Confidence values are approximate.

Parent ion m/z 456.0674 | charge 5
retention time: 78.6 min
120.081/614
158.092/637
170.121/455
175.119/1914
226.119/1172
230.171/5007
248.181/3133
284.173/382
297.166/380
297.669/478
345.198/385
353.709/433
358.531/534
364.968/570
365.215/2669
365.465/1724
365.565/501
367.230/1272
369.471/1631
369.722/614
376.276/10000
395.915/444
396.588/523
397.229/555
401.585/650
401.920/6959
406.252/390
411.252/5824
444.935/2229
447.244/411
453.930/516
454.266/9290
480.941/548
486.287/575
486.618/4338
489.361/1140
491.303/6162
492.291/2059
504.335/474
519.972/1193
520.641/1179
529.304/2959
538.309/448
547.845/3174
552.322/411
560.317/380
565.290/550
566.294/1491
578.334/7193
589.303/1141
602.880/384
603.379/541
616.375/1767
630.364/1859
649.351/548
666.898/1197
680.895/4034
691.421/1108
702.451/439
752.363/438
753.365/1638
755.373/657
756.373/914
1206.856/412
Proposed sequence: (tmt)-K(tmt)DRVHHEPQLSDK(tmt), 0.98
Calculated mass: 2275.3005 Da; Mass error: +0.0 ppm; Bonds covered: 9 of 12; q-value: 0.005; Protein match: Calumenin (CALU, O43852); Residues: 25-37; Species: Homo sapiens; Precursor neutral mass: 2275.301 Da; Order not fixed by the main ion series: K1-D2, R3-H5
Fragment annotation:
ion	m/z
internal PQ	226.119
cleaved tag	230.171
b_5 3+	365.565
y_1	376.276
b_6 3+	411.252
b_7 3+	454.266
b_8 3+	486.618
y_2	491.303
b_9 3+	529.304
b_5 2+	547.845
y_3	578.334
b_6 2+	616.375
b_7 2+	680.895
y_4	691.421
b_2	702.451

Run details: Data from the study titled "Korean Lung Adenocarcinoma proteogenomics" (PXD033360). The sample analysed here came from Homo sapiens. Sample details: material: lung tissue; clinical group: never-smoker lung adenocarcinoma without EGFR or ALK alteration; extract: tryptic peptides, high-pH reversed-phase fraction, global proteome; fraction: 19. The protease here was trypsin. Peptides were fragmented with HCD and the spectra were recorded on Q Exactive.